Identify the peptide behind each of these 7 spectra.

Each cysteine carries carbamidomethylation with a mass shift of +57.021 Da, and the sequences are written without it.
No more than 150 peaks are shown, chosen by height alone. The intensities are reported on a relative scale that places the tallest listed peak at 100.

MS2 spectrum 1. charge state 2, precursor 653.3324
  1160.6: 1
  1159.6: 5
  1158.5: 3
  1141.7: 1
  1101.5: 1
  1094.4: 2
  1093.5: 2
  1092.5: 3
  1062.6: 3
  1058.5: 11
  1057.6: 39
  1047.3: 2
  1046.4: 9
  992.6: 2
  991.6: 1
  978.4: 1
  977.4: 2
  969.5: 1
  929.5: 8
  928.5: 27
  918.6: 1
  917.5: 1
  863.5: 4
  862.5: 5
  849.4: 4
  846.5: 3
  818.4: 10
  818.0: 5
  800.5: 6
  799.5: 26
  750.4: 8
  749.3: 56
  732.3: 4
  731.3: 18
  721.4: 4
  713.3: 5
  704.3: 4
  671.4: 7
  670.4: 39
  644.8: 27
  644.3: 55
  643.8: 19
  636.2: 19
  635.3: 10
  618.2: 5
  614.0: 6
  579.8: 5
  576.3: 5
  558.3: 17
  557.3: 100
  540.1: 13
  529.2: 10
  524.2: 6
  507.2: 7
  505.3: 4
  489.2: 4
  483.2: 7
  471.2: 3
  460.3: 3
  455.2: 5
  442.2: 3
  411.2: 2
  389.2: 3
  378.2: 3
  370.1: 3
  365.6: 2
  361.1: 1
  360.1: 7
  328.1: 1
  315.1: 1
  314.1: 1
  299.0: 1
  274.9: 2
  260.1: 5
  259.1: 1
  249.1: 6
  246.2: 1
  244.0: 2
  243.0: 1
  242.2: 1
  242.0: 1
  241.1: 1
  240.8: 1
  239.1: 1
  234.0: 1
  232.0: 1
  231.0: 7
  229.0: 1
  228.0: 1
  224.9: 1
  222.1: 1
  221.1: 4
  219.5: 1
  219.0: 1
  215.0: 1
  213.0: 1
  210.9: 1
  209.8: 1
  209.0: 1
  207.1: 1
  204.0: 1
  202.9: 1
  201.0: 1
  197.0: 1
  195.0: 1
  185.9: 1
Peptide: FTEEEIPAELK
Confidence: 99%
Lower-ranked matches: none
Mods: none; Calculated mass: 1304.6500 Da; Backbone bonds with an ion: 10 of 10
Peak assignments: 221.1 a2, 231.0 b2-H2O, 249.1 b2, 260.1 y2, 360.1 b3-H2O, 361.1 b3-H2O M+1, 378.2 b3, 389.2 y3, 442.2 y4-H2O, 460.3 y4, 489.2 b4-H2O, 507.2 b4, 529.2 y9++, 557.3 y5, 558.3 y5 M+1, 579.8 y10++, 618.2 b5-H2O, 636.2 b5, 644.3 p-H2O++, 670.4 y6, 671.4 y6 M+1, 721.4 a6, 731.3 b6-H2O, 732.3 b6-H2O M+1, 749.3 b6, 750.4 b6 M+1, 799.5 y7, 800.5 y7 M+1, 818.4 a7, 846.5 b7, 928.5 y8, 929.5 y8 M+1, 1046.4 b9, 1047.3 b9 M+1, 1057.6 y9, 1058.5 y9 M+1, 1158.5 y10, 1159.6 b10, 1160.6 b10 M+1

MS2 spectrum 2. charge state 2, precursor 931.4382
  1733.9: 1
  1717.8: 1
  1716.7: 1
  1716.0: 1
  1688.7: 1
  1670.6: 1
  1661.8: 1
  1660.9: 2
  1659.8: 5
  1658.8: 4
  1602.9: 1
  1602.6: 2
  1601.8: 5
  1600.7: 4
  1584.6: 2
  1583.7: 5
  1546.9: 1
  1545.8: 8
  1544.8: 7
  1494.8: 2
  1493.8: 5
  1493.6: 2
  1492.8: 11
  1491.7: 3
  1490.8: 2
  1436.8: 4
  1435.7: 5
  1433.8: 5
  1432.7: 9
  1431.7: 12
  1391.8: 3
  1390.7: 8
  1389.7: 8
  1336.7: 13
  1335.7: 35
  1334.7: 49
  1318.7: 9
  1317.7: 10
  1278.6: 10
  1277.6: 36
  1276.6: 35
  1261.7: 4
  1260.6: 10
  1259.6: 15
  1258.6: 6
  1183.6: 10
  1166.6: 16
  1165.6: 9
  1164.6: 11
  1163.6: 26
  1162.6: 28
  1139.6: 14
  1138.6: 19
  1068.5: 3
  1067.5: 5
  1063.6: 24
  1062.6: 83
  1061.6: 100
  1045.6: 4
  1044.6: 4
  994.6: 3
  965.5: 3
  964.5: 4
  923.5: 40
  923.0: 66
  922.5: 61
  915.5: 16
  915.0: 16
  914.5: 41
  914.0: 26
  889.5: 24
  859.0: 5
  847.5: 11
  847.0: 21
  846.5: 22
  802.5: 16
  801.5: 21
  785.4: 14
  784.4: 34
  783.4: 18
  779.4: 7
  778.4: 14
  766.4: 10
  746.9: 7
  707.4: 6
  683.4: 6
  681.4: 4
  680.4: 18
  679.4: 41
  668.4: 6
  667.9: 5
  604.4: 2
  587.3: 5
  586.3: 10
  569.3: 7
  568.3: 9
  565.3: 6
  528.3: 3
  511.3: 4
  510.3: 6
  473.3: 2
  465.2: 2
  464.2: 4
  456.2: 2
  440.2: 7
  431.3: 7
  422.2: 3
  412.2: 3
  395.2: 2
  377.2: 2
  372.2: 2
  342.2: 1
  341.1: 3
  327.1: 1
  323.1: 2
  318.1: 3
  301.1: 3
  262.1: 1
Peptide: AGDQTLNTPWVNTSDSR
Confidence: 99%
Lower-ranked matches: none
Mods: none; Calculated mass: 1860.8602 Da; Backbone bonds with an ion: 12 of 16
Peak assignments: 372.2 b4, 377.2 y3, 456.2 b5-NH3, 464.2 y4, 473.3 b5, 565.3 y5, 568.3 b6-H2O, 586.3 b6, 587.3 b6 M+1, 679.4 y6, 680.4 y6 M+1, 683.4 b7-NH3, 778.4 y7, 779.4 y7 M+1, 783.4 b8-H2O, 784.4 b8-NH3, 785.4 b8-NH3 M+1, 801.5 b8, 922.5 p-H2O++, 964.5 y8, 965.5 y8 M+1, 1044.6 y9-NH3, 1061.6 y9, 1062.6 y9 M+1, 1067.5 b10-NH3, 1068.5 b10-NH3 M+1, 1162.6 y10, 1166.6 b11-NH3, 1183.6 b11, 1258.6 y11-H2O, 1259.6 y11-NH3, 1260.6 y11-NH3 M+1, 1276.6 y11, 1389.7 y12, 1390.7 y12 M+1, 1583.7 b15-NH3, 1584.6 b15-NH3 M+1, 1600.7 b15, 1601.8 y14-NH3, 1659.8 a16

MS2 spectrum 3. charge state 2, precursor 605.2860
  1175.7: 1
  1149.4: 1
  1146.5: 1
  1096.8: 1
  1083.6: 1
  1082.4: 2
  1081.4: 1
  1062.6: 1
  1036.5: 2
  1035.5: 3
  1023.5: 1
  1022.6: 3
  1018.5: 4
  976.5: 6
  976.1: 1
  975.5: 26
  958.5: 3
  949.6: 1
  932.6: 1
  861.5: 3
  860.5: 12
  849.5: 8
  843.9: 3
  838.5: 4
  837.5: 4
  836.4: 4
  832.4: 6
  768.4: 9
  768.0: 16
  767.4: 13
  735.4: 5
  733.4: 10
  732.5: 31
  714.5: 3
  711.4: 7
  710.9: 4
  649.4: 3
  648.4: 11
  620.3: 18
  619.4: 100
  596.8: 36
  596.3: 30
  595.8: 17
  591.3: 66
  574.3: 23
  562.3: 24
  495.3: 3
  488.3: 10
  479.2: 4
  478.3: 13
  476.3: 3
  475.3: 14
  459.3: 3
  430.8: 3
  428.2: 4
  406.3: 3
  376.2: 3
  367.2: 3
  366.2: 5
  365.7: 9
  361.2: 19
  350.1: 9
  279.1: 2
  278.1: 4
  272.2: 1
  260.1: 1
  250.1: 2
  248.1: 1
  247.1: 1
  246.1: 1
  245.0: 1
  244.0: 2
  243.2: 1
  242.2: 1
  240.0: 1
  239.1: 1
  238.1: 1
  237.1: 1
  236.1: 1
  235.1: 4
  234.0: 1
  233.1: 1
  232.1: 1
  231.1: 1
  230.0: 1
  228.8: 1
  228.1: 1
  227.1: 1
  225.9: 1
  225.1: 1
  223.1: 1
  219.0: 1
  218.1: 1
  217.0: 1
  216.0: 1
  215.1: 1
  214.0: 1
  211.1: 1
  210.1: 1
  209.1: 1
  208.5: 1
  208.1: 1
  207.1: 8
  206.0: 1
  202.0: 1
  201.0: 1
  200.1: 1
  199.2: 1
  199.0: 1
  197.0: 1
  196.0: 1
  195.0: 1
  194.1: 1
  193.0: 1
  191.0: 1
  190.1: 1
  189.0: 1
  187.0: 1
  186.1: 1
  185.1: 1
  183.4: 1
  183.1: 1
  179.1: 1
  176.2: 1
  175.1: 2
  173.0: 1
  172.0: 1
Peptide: AYDQLGSNWR
Confidence: 99%
Lower-ranked matches: none
Mods: none; Calculated mass: 1208.5574 Da; Backbone bonds with an ion: 8 of 9
Peak assignments: 207.1 a2, 235.1 b2, 350.1 b3, 361.2 y2, 430.8 y7++, 475.3 y3, 476.3 y3 M+1, 478.3 b4, 479.2 b4 M+1, 488.3 y8++, 562.3 y4, 574.3 b5-NH3, 591.3 b5, 596.3 p-H2O++, 619.4 y5, 620.3 y5 M+1, 648.4 b6, 649.4 b6 M+1, 714.5 y6-H2O, 732.5 y6, 733.4 y6 M+1, 735.4 b7, 832.4 b8-NH3, 849.5 b8, 860.5 y7, 861.5 y7 M+1, 958.5 y8-NH3, 975.5 y8, 1018.5 b9-NH3, 1035.5 b9, 1036.5 b9 M+1

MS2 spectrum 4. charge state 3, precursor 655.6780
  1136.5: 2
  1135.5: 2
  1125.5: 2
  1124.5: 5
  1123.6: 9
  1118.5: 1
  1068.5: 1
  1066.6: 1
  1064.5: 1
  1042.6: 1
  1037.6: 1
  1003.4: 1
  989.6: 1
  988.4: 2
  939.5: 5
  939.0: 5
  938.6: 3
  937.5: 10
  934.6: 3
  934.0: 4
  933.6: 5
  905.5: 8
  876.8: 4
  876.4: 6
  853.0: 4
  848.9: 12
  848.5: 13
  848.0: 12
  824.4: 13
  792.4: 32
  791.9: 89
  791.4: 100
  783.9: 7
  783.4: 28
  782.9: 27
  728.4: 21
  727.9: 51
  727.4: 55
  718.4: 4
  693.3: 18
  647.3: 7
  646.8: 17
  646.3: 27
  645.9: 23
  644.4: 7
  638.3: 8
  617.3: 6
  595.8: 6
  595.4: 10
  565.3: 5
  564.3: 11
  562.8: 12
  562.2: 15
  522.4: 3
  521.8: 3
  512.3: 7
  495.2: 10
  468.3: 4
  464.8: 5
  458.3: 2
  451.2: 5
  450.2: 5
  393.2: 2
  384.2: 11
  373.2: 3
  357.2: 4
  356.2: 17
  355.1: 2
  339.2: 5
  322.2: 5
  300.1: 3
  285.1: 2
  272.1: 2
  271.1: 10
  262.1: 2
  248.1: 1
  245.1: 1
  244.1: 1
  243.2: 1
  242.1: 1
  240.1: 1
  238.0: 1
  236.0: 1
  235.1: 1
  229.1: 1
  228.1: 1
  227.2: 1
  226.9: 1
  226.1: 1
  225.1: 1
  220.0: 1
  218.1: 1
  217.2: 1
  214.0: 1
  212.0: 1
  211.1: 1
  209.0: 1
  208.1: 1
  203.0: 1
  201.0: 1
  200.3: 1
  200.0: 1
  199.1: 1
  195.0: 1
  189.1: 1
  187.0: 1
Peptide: VGNIQYTFNPAETINKR
Confidence: 99%
Lower-ranked matches: none
Mods: none; Calculated mass: 1964.0116 Da; Backbone bonds with an ion: 8 of 16
Peak assignments: 271.1 b3, 285.1 y2-H2O, 356.2 a4, 384.2 b4, 464.8 y8++, 495.2 b5-NH3, 521.8 y9++, 595.4 y10++, 646.3 y11++, 727.4 y12++, 791.4 y13++, 848.0 y14++, 933.6 y16++

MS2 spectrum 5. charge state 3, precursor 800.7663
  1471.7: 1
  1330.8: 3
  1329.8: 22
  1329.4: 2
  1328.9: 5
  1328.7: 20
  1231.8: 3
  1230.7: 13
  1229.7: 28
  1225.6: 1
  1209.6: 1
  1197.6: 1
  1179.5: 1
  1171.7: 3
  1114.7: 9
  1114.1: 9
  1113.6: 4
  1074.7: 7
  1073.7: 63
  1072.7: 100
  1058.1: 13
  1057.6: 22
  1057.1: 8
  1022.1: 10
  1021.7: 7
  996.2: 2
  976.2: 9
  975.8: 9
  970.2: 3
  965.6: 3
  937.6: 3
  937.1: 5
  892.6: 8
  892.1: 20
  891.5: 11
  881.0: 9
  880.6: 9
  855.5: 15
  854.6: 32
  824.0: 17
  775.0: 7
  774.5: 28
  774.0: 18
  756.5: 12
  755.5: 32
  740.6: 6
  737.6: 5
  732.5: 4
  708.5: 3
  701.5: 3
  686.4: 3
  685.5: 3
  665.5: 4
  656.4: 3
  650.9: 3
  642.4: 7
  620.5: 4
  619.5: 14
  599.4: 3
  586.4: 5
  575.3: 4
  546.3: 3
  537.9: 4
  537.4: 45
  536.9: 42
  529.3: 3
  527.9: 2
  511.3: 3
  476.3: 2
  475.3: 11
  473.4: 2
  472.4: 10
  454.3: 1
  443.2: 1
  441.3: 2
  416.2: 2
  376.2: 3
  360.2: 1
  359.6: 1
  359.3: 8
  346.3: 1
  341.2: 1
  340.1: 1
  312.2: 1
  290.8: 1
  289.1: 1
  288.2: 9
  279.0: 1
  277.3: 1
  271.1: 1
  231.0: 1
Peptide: VGGSDLLLVMDEVPENLFLALR
Confidence: 99%
Lower-ranked matches: none
Mods: none; Calculated mass: 2399.2770 Da; Backbone bonds with an ion: 15 of 21
Peak assignments: 288.2 y2, 359.3 y3, 416.2 b5, 472.4 y4, 473.4 y4 M+1, 511.3 b6-H2O, 529.3 b6, 536.9 y9++, 586.4 y10++, 619.5 y5, 620.5 y5 M+1, 642.4 b7, 650.9 y11++, 708.5 y12++, 732.5 y6, 737.6 b8-H2O, 755.5 b8, 756.5 b8 M+1, 774.0 y13++, 854.6 b9, 855.5 b9 M+1, 891.5 b17++, 975.8 y8, 1021.7 b19++, 1057.1 b20++, 1072.7 y9, 1073.7 y9 M+1, 1171.7 y10, 1229.7 b12, 1230.7 b12 M+1, 1328.7 b13

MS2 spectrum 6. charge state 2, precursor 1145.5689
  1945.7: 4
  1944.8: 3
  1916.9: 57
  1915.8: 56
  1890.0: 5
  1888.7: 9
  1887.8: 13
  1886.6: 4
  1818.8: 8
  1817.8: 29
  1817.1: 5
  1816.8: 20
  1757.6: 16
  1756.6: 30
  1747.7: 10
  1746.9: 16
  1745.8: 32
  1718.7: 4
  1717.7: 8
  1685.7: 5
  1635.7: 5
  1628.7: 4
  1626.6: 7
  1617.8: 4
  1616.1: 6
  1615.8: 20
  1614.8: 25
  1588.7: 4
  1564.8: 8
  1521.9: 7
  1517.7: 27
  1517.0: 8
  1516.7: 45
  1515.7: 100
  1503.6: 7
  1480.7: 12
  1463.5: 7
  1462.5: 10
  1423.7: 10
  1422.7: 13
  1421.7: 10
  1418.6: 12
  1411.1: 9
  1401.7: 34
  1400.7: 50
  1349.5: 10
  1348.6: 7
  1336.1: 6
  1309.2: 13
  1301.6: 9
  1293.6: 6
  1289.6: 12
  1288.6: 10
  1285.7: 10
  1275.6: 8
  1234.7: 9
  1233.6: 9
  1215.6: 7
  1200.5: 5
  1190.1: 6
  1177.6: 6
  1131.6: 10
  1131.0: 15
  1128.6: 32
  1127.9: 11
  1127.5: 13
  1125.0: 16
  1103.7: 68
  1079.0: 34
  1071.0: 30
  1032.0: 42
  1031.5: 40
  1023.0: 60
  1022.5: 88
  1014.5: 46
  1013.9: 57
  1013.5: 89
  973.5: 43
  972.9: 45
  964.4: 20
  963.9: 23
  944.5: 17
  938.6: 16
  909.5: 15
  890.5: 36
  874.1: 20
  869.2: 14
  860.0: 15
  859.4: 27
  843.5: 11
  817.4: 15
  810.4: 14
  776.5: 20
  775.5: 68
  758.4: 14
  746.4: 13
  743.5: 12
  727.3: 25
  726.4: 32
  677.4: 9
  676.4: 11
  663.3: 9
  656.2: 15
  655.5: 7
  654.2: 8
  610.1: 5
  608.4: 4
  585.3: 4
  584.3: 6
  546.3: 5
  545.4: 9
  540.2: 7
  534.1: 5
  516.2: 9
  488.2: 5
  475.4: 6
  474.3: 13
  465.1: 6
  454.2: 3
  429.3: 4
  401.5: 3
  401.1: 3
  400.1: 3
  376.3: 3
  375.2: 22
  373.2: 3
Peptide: VEGEELLVMREDDVMAVIDK
Confidence: 99%
Lower-ranked matches: none
Mods: none; Calculated mass: 2289.1232 Da; Backbone bonds with an ion: 12 of 19
Peak assignments: 375.2 y3, 376.3 y3 M+1, 474.3 y4, 475.4 y4 M+1, 516.2 a5, 545.4 y5, 676.4 y6, 758.4 y7-NH3 or b13++, 775.5 y7, 776.5 y7 M+1, 817.4 y14++, 874.1 y15++, 890.5 y8, 938.6 y16++, 1031.5 y18++, 1285.7 b11, 1400.7 b12, 1401.7 b12 M+1, 1421.7 y12, 1503.6 y13-NH3, 1515.7 b13, 1516.7 b13 M+1, 1614.8 b14, 1717.7 a15, 1745.8 b15, 1746.9 y15, 1747.7 y15 M+1, 1816.8 b16, 1915.8 b17, 1916.9 b17 M+1

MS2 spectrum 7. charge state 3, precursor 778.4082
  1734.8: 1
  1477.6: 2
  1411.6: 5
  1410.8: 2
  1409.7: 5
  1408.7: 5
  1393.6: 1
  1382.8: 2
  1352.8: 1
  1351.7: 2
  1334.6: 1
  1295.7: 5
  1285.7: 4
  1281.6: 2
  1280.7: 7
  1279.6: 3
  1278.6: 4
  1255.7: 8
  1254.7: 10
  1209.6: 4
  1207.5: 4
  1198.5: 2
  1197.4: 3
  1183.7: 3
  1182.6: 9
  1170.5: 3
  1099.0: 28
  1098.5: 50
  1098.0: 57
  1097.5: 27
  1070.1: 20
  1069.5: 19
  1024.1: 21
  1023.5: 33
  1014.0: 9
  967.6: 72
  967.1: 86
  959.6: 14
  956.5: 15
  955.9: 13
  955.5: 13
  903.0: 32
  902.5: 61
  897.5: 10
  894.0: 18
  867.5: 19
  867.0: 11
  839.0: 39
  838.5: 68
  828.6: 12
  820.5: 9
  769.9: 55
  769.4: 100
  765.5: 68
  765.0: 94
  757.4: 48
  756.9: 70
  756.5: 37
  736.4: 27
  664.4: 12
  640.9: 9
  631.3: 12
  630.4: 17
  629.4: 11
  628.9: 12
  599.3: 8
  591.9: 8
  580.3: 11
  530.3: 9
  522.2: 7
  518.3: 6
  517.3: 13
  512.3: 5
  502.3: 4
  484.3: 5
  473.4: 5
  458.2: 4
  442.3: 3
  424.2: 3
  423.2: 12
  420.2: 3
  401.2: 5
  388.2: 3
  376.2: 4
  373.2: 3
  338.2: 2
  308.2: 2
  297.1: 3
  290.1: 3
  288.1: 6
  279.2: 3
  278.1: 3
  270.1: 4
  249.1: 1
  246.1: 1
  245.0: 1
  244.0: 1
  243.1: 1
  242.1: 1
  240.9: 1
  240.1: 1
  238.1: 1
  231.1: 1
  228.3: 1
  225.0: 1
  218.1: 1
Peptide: SSLLEQFGGSAGEQADVVRGVVK
Confidence: 90%
Lower-ranked matches: none
Mods: none; Calculated mass: 2332.2023 Da; Backbone bonds with an ion: 9 of 22
Peak assignments: 270.1 b3-H2O, 288.1 b3, 373.2 a4, 401.2 b4, 502.3 a5, 512.3 b5-H2O, 530.3 b5, 628.9 y12++, 630.4 a6, 664.4 y13++, 736.4 y15++, 756.5 y7, 765.0 y16++, 838.5 y17++, 902.5 y18++, 967.1 y19++, 1023.5 y20++, 1182.6 y11-NH3, 1183.7 y11-NH3 M+1

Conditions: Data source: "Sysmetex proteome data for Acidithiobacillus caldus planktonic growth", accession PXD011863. Species sampled: Acidithiobacillus caldus. Part of a biomining project studying planktonic and mineral-attached (biofilm) cells of acidophilic bacteria during chalcopyrite bioleaching, alone or in combinations and inoculation orders. This dataset holds proteomes of planktonic Acidithiobacillus caldus cells. Digestion enzyme: trypsin. Which instrument? LTQ Orbitrap Elite. Low-resolution MS/MS; allow 0.5 m/z on fragment masses.